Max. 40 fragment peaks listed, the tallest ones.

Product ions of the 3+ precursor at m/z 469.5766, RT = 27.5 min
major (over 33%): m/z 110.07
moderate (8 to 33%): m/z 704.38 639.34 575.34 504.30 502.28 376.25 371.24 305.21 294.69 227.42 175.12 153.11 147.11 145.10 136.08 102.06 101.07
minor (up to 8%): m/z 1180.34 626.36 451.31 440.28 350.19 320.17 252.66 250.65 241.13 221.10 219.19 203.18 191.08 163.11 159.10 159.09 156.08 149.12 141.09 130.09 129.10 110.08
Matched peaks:
175.12 → y1 +R
376.25 → b1 +(itraq8)-A
504.30 → b2 +Q
575.34 → b3 +A
704.38 → b4 +E
502.28 → y4-CH4SO
639.34 → y5-CH4SO
101.07 → imm. Q
102.06 → imm. E
110.07 → imm. H
305.21 → cleaved tag
Possible identities:
1) (itraq8)-AQAEHMLM(ox)R, probability 50%
2) (itraq8)-AQAEHM(ox)LMR, probability 45%
Organism: Capra hircus | Measured neutral mass: 1405.708 Da

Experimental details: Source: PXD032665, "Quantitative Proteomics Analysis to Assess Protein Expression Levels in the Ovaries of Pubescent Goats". Sample from Capra hircus. Sample conditions: strain: Anhui white goat; material: ovary; itraq mix: prepubertal and pubertal ovaries. The sample was digested using trypsin. Mass spectrometer: Q Exactive HF.